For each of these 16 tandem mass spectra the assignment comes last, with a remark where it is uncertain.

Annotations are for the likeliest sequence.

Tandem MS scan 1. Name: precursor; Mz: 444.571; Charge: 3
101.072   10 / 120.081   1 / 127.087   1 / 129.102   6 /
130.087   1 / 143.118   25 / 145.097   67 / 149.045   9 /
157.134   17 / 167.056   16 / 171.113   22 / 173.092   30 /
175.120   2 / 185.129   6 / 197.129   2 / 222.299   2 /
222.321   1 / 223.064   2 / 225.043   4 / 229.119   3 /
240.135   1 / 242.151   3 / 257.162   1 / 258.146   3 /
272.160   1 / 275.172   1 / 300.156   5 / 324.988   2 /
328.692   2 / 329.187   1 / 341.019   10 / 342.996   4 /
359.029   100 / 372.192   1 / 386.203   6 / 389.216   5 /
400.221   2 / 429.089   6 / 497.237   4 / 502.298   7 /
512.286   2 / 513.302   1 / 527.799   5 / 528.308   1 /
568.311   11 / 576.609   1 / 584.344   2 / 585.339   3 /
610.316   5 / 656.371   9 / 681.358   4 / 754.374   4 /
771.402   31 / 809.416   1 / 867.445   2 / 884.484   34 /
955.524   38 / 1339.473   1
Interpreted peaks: -
Putative peptide: no peptide assigned

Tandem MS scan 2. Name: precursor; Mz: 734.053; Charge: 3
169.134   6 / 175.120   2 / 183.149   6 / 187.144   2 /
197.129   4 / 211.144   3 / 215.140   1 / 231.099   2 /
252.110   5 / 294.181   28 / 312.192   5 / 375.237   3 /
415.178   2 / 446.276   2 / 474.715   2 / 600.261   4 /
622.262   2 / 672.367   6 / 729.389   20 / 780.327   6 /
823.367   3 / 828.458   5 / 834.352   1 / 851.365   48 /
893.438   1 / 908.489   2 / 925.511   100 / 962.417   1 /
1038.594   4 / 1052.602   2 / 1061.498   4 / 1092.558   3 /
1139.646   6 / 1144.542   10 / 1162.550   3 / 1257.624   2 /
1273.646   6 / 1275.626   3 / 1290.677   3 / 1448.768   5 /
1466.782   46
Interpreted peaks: y1 = 175.120; y4 = 446.276; y6 = 672.367; y7 = 729.389; y8 = 828.458; y9 = 925.511; y10 = 1038.594; y11 = 1139.646; b2 = 252.110; b6 = 622.262; b8 = 780.327; b9 = 851.365; b10++ = 474.715; b11 = 1061.498; b12 = 1162.550; b13 = 1275.626; y9-NH3 = 908.489; b12-H2O = 1144.542; b13-H2O = 1257.624; a9 = 823.367; int PV-CO = 169.134; int PI-CO = 183.149; int IT-CO = 187.144; int PV = 197.129; int PI = 211.144; int IT = 215.140; int ET = 231.099; int PIT-H2O = 294.181; int PIT = 312.192
Putative peptide: [+57.0215]-GHPASDTGAPITIPVGPETLGR
Assignment confidence: weak
Runners-up: GH[+57.0215]PASDTGAPITIPVGPETLGR (very weak)

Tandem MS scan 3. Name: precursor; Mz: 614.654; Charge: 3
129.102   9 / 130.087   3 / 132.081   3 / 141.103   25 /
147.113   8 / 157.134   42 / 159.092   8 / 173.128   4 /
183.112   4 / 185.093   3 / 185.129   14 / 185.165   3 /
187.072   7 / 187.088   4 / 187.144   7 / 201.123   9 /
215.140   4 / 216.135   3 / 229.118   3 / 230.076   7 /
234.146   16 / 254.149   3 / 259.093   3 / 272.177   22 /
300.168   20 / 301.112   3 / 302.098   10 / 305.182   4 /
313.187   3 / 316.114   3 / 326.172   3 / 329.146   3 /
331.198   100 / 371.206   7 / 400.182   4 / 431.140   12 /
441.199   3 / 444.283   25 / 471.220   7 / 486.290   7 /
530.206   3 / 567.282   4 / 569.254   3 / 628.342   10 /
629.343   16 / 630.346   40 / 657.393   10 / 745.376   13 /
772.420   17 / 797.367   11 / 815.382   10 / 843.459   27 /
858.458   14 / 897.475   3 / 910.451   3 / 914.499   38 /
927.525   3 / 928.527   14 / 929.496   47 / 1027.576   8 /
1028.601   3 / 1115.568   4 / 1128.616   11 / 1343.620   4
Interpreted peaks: y1 = 147.113; y2 = 234.146; y3 = 331.198; y4 = 444.283; y5++ = 272.177; y6 = 657.393; y7 = 772.420; y8 = 843.459; y9 = 914.499; y10 = 1027.576; y11 = 1128.616; b2 = 185.129; b8 = 815.382; y1-H2O = 129.102; y1-NH3 = 130.087; y2-H2O = 216.135; y3-H2O = 313.187; y9-NH3 = 897.475; b8-H2O = 797.367; b9-H2O = 910.451; a2 = 157.134; int VT-CO = 173.128; int VT-H2O = 183.112; int PS = 185.093; int GE = 187.072; int TL-CO = 187.144; int VT = 201.123; int TL = 215.140; int IN[+0.9840] = 229.118; int DN = 230.076; int EE = 259.093; int ADN = 301.112; int N[+0.9840]GE = 302.098; int GEE = 316.114; int DNV = 329.146; int ADNV = 400.182; int N[+0.9840]GEE = 431.140
Putative peptide: AIN[+0.9840]GEEVTLAADNVLPSK
Assignment confidence: strong
Calculated monoisotopic mass: 1840.9418 Da
Intensity explained: 63%
Taxon: Verticillium dahliae

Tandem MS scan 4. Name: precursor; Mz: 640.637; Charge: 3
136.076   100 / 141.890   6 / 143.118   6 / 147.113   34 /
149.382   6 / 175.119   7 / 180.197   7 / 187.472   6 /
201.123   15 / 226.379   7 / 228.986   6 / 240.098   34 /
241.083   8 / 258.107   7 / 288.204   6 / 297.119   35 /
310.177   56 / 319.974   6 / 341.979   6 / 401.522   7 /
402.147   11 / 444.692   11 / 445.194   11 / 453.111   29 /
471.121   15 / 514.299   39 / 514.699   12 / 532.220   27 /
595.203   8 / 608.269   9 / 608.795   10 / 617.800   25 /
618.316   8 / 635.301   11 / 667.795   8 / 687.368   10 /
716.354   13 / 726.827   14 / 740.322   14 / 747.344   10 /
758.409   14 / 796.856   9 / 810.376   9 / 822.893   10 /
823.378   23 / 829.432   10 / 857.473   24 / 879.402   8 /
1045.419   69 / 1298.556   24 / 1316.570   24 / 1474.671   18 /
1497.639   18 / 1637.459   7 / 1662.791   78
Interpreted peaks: y1 = 147.113; y2 = 310.177; y5 = 687.368; y6 = 758.409; y7 = 857.473; y10++ = 617.800; y14 = 1662.791; b2 = 258.107; b13 = 1497.639; y10-H2O++ = 608.795; y12-H2O = 1474.671; y14-H2O++ = 822.893; y14-NH3++ = 823.378; b2-H2O = 240.098; b2-NH3 = 241.083; b3-H2O = 297.119; b8-NH3 = 879.402; b9-H2O = 1045.419; b12-H2O = 1316.570; imm(Y) = 136.076
Putative peptide: EQGLEEPIEVATYLYK plus a calcium ion in place of two protons (+37.947 Da), site not determined
Assignment confidence: strong
Taxon: Verticillium dahliae

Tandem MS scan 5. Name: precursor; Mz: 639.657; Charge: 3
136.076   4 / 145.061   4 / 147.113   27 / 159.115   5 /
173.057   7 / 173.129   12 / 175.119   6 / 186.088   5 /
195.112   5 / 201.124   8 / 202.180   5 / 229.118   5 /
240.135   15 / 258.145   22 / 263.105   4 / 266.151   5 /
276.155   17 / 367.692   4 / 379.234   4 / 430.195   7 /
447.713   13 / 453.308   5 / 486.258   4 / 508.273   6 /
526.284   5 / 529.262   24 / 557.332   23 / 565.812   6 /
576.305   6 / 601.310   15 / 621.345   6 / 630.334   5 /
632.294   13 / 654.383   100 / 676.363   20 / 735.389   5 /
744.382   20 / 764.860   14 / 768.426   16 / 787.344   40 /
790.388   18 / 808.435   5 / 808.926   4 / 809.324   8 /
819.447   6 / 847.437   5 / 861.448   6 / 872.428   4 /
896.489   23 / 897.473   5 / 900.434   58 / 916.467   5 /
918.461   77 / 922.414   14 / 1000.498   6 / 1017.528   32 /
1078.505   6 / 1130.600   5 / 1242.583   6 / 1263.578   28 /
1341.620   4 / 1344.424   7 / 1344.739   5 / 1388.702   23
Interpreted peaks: -
Putative peptide: not identified

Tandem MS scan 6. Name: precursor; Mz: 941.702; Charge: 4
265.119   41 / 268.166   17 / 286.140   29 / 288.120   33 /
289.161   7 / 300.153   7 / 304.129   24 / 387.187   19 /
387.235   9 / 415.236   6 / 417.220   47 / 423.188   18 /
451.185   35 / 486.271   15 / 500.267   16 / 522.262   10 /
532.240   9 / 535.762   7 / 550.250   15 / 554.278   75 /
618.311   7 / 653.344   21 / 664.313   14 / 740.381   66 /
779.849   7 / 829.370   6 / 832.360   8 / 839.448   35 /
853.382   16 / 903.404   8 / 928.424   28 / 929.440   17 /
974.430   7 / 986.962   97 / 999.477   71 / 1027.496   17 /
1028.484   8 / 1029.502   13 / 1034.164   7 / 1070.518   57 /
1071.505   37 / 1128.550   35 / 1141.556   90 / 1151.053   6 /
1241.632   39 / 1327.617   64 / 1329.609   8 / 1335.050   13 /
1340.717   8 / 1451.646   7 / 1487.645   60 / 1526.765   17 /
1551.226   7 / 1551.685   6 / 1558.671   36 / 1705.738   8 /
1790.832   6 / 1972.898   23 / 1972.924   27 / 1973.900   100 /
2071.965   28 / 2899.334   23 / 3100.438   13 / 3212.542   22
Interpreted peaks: y2 = 289.161; y4 = 417.220; y5 = 554.278; y6 = 653.344; y7 = 740.381; y8 = 839.448; y9 = 999.477; y10 = 1070.518; y10++ = 535.762; y11 = 1141.556; y13 = 1327.617; y13++ = 664.313; y14 = 1487.645; y15 = 1558.671; y15++ = 779.849; y16 = 1705.738; y16++ = 853.382; y19 = 1972.924; y19++ = 986.962; y20 = 2071.965; y30 = 3100.438; y30+++ = 1034.164; b2 = 265.119; b4 = 451.185; b5 = 550.250; y18-H2O++ = 929.440; y20-H2O++ = 1027.496; b3-H2O = 304.129; b5-H2O = 532.240; a4 = 423.188; int PGL = 268.166; int GEV = 286.140; int TGE = 288.120; int TGEV = 387.187; int PGLF = 415.236; int PGLFA = 486.271
Putative peptide: YTGEVLTVDEAGNDKVVPGLFAC[+57.0215]GEAAC[+57.0215]VSVHGANR isolated at M+1
Assignment confidence: moderate
Runners-up: YTGEVLTVDEAGN[+0.9840]DKVVPGLFAC[+57.0215]GEAAC[+57.0215]VSVHGANR (very weak)
Taxon: Verticillium dahliae

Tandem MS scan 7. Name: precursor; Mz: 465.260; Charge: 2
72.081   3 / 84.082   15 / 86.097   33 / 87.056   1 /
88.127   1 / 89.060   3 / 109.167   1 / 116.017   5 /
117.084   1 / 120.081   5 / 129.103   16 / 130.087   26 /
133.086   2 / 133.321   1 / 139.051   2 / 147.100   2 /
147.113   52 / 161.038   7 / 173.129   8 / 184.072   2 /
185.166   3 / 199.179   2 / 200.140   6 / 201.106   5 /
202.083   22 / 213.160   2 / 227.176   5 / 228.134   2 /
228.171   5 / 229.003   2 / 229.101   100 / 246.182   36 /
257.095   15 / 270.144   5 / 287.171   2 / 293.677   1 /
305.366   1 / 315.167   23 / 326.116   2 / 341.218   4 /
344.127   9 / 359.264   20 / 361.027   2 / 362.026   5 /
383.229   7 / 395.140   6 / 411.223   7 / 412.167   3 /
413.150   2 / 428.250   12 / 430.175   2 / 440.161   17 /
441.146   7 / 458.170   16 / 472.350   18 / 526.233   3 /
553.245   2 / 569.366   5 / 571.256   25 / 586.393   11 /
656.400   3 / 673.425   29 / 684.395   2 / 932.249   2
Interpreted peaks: y1 = 147.113; y2 = 246.182; y3 = 359.264; y4 = 472.350; y5 = 586.393; y6 = 673.425; b2 = 257.095; b3 = 344.127; b4 = 458.170; b5 = 571.256; y1-H2O = 129.103; y1-NH3 = 130.087; y2-H2O = 228.171; y5-NH3 = 569.366; y6-NH3 = 656.400; b3-H2O = 326.116; b4-H2O = 440.161; b4-NH3 = 441.146; b5-H2O = 553.245; a1 = 116.017; a2 = 229.101; a4 = 430.175; int SN-H2O = 184.072; int LV-CO = 185.166; int LL-CO = 199.179; int NL-CO = 200.140; int SN = 202.083; int LV = 213.160; int LL = 227.176; int NL = 228.134; int LSN = 315.167; int NLL = 341.218; int LSNL = 428.250; imm(V) = 72.081; imm(K-NH3) = 84.082; imm(L/I) = 86.097; imm(N) = 87.056
Putative peptide: C[+39.9949]LSNLLVK
Assignment confidence: moderate

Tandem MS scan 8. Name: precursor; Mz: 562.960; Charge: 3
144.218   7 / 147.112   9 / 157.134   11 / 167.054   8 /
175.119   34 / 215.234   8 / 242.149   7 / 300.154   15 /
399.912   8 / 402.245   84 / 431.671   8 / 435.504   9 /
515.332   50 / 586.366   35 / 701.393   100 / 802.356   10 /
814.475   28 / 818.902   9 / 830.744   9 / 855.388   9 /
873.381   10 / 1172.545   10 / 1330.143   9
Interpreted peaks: y1 = 175.119; y4 = 402.245; y5 = 515.332; y6 = 586.366; y7 = 701.393; y8 = 814.475; b9 = 802.356; b13 = 1172.545; b10-H2O = 855.388; int AIG = 242.149; int AID = 300.154
Putative peptide: N[+0.9840]GTDGSLGVAIDAIGAVR
Assignment confidence: strong
Calculated monoisotopic mass: 1685.8584 Da
Intensity explained: 78%
Taxon: Verticillium dahliae

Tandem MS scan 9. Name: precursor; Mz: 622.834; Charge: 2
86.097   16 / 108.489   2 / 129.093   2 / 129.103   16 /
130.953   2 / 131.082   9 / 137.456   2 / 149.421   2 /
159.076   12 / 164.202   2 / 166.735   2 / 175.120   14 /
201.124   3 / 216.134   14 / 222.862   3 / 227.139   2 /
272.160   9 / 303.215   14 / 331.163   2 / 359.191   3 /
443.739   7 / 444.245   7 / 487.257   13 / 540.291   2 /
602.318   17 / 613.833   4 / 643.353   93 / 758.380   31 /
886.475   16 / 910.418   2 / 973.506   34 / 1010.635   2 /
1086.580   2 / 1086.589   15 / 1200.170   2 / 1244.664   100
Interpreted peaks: y1 = 175.120; y5 = 602.318; y7 = 886.475; y7++ = 443.739; y8 = 973.506; b2 = 201.124; b3 = 272.160; b4 = 359.191; b5 = 487.257; b6 = 643.353; parent-H2O++ = 613.833; parent = 1244.664; int AS-CO = 131.082; int AS = 159.076; imm(L/I) = 86.097; y7++ 13C = 444.245
Putative peptide: SLASQRLQEGR
Assignment confidence: moderate

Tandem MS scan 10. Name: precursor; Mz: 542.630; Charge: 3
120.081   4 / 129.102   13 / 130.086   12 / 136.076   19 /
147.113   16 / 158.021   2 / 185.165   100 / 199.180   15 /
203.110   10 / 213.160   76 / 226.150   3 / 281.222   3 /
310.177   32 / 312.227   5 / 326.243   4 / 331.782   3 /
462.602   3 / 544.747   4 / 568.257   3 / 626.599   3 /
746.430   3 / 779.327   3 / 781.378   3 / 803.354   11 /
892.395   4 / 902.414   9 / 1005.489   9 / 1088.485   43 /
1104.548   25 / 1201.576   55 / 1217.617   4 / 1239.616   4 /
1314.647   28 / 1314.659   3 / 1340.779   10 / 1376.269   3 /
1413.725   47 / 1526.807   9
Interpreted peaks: y1 = 147.113; y2 = 310.177; y4 = 568.257; y7 = 781.378; y10 = 1088.485; y10++ = 544.747; y11 = 1201.576; y12 = 1314.659; y13 = 1413.725; y14 = 1526.807; b2 = 213.160; b3 = 312.227; y1-H2O = 129.102; y1-NH3 = 130.086; a2 = 185.165; int LVL = 326.243; imm(Y) = 136.076
Putative peptide: VLVLLGEVGGVEEYK with a sodium ion in place of a proton (+21.982 Da); the site is not settled
Assignment confidence: strong
Taxon: Verticillium dahliae

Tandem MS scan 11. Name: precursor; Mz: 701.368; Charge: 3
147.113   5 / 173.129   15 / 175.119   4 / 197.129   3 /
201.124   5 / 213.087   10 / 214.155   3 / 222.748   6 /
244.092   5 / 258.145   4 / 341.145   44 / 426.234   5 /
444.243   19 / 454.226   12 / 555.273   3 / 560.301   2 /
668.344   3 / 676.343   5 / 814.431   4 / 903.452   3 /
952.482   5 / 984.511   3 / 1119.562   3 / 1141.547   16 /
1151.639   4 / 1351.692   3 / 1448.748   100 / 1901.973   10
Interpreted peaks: -
Putative peptide: no confident match

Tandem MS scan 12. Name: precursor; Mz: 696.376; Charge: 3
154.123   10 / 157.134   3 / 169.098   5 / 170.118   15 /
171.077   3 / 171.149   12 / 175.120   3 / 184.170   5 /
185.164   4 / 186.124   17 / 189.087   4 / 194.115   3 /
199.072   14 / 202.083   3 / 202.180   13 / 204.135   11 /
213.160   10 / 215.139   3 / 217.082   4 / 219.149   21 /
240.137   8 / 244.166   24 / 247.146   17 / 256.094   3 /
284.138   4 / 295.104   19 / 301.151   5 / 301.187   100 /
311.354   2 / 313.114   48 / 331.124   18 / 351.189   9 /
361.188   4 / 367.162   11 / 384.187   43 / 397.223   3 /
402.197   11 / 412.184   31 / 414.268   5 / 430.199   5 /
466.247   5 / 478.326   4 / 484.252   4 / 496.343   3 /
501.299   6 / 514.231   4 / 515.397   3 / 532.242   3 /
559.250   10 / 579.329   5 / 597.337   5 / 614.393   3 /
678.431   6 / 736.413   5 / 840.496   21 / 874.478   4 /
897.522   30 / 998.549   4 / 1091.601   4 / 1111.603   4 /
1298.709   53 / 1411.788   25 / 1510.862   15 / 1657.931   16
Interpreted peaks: -
Putative peptide: none found

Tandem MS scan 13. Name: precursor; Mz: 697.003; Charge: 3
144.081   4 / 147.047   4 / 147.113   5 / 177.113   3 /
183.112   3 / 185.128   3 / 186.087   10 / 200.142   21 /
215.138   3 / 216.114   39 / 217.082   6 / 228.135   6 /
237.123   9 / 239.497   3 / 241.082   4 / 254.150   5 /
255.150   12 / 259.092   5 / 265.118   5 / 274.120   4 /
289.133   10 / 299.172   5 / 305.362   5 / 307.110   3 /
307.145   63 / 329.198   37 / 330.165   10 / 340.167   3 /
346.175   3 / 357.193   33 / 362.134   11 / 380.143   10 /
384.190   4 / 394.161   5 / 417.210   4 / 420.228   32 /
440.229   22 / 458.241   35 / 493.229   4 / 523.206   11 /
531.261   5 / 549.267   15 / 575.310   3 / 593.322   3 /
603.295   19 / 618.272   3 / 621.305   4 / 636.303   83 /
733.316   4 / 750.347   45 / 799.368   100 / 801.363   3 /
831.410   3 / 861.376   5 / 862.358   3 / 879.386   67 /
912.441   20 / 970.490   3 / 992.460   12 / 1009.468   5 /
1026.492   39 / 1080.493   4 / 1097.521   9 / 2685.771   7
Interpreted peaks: y1 = 147.113; y2 = 307.145; y3 = 420.228; y4 = 549.267; y5 = 636.303; y6 = 799.368; y7 = 912.441; y8 = 1026.492; y9 = 1097.521; b2 = 357.193; b3 = 458.241; b4 = 621.305; b5 = 750.347; b6 = 879.386; b7 = 992.460; y2-H2O = 289.133; y4-H2O = 531.261; y8-NH3 = 1009.468; y9-NH3 = 1080.493; b3-H2O = 440.229; b4-H2O = 603.295; b6-H2O = 861.376; a1 = 216.114; a2 = 329.198; int LA = 185.128; int AN = 186.087; int NL-CO = 200.142; int LT = 215.138; int SE = 217.082; int NL = 228.135; int TY-CO = 237.123; int EE-H2O = 241.082; int EE = 259.092; int TY = 265.118; int LC[+57.0215] = 274.120; int LAN = 299.172; int SEL = 330.165; int YSE-H2O = 362.134; int YSE = 380.143; int TYE = 394.161; int LYSE = 493.229; int TYEE = 523.206
Putative peptide: [+57.0215]-WLTYEELANLYSELC[+57.0215]K
Assignment confidence: moderate

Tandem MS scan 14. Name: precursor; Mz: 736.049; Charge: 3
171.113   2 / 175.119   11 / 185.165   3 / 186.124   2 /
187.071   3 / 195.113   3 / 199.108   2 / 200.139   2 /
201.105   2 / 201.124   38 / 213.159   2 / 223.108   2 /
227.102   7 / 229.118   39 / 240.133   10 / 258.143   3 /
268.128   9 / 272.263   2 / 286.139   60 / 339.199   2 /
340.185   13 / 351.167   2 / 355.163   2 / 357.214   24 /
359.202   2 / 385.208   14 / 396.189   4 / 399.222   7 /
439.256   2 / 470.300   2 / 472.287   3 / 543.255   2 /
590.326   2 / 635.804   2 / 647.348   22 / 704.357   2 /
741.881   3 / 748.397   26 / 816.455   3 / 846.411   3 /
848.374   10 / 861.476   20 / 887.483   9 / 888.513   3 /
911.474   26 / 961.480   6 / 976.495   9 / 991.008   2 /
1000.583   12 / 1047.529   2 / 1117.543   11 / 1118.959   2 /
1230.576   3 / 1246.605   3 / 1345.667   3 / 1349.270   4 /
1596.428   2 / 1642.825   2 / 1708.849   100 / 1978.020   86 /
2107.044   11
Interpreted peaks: -
Putative peptide: no reliable match

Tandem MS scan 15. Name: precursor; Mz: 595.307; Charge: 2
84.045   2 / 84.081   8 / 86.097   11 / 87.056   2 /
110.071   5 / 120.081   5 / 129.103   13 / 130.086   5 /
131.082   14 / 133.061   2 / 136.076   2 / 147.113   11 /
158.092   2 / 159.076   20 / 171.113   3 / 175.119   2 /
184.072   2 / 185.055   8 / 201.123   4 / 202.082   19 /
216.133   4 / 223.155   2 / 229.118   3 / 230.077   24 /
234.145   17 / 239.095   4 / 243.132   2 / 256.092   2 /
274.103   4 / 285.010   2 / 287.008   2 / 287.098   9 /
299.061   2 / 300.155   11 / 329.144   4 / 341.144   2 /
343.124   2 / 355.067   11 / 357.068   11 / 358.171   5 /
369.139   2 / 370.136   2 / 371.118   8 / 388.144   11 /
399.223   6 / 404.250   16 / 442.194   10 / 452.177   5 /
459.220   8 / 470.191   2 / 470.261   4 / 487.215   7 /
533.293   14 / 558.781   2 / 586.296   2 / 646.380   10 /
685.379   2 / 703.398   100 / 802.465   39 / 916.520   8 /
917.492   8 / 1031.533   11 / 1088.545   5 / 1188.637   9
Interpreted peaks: y1 = 147.113; y2 = 234.145; y4 = 404.250; y5 = 533.293; y6 = 646.380; y7 = 703.398; y8 = 802.465; y10 = 1031.533; b2 = 159.076; b3 = 274.103; b4 = 388.144; b5 = 487.215; y1-H2O = 129.103; y1-NH3 = 130.086; y2-H2O = 216.133; b3-H2O = 256.092; b4-H2O = 370.136; b4-NH3 = 371.118; b5-NH3 = 470.191; a2 = 131.082; a5 = 459.220; parent-H2O++ = 586.296; int GL = 171.113; int EV-CO = 201.123; int N[+0.9840]N-CO = 202.082; int EV = 229.118; int N[+0.9840]N = 230.077; int LE = 243.132; int GN[+0.9840]N = 287.098; int GLE = 300.155; int N[+0.9840]NV = 329.144; int VGLE = 399.223; imm(E-H2O) = 84.045; imm(K-NH3) = 84.081; imm(L/I) = 86.097; imm(N) = 87.056
Putative peptide: TGN[+0.9840]NVGLEVASK
Assignment confidence: strong
Runners-up: TGNN[+0.9840]VGLEVASK (very weak)
Calculated monoisotopic mass: 1188.5986 Da
Intensity explained: 77%
Taxon: Verticillium dahliae

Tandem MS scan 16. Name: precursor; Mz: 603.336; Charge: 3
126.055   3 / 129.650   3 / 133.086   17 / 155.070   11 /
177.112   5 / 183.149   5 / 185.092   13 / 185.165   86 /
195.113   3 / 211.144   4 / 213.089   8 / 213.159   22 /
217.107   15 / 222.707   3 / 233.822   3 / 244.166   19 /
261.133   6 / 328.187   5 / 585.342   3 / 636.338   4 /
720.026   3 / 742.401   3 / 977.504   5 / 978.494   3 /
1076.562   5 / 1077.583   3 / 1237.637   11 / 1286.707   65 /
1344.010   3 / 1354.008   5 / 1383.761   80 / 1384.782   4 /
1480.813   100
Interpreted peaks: y2 = 244.166; y8 = 977.504; y9 = 1076.562; y11 = 1286.707; y12 = 1383.761; y13 = 1480.813; b2 = 213.159; b3 = 328.187; a2 = 185.165; int PI-CO = 183.149; int DP-CO = 185.092; int PP = 195.113; int PI = 211.144; int DP = 213.089
Putative peptide: VIDPPPIVQLEINNPK, carrying a sodium ion in place of a proton (+21.982 Da) at an undetermined site
Assignment confidence: strong

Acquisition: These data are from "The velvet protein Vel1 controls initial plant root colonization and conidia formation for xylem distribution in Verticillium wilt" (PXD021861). Sample species: Verticillium dahliae JR2. The enzyme used for digestion was trypsin. Run on Q Exactive HF. Fragment m/z values are singly charged equivalents where a charge could be assigned, and as recorded otherwise.